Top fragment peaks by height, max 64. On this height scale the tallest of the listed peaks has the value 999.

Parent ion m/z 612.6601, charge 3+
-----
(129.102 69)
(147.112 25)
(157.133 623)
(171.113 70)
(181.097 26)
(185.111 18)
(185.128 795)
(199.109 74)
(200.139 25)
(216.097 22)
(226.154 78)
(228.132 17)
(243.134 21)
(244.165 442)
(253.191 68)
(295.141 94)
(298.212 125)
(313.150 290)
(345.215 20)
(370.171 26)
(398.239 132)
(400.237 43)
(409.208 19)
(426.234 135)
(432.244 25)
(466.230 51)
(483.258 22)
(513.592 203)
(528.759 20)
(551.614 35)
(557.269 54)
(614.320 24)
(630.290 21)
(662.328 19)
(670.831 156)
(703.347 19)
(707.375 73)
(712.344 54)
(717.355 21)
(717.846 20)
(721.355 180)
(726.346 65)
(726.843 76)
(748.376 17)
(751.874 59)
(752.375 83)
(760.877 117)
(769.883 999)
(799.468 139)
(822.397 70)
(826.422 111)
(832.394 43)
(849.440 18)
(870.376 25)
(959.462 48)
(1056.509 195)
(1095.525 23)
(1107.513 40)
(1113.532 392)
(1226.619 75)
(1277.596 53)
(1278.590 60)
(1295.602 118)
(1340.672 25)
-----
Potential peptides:
#1 ALIPTNIGPHDFQSTPK (99%)
PTMs: none
Formula: C83H130N22O25
Theoretical neutral mass: 1834.9577 Da
Explained intensity: 80%
Bonds covered: 14 of 16
Neutral mass: 1834.958 Da
Residues whose order the peaks leave open: A1-L2, F12-Q13
Peak assignments: {"129.102": "y1-18", "147.112": "y1", "157.133": "a2", "171.113": "internal-IG", "181.097": "internal-PT-18", "185.128": "b2", "199.109": "internal-PT", "200.139": "internal-NI-28", "216.097": "internal-TN", "226.154": "y2-18", "228.132": "internal-NI", "244.165": "y2", "295.141": "internal-PTN-18", "298.212": "b3", "313.150": "internal-PTN", "345.215": "y3", "426.234": "internal-IPTN", "432.244": "y4", "483.258": "internal-PTNIG", "513.592": "y14^3", "528.759": "y9^2", "557.269": "y10^2", "670.831": "y12^2", "707.375": "y6", "721.355": "y13^2", "760.877": "y14-18^2", "769.883": "y14^2", "822.397": "y7", "826.422": "y15^2", "959.462": "y8", "1056.509": "y9", "1095.525": "y10-18", "1113.532": "y10", "1226.619": "y11"}

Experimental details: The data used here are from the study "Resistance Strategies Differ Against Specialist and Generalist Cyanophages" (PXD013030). Experimental condition: organism: Synechococcus; treatment: cyanophage infection. Peptides were produced with trypsin as the protease. Fragmentation was carried out by HCD, with Q Exactive as the instrument.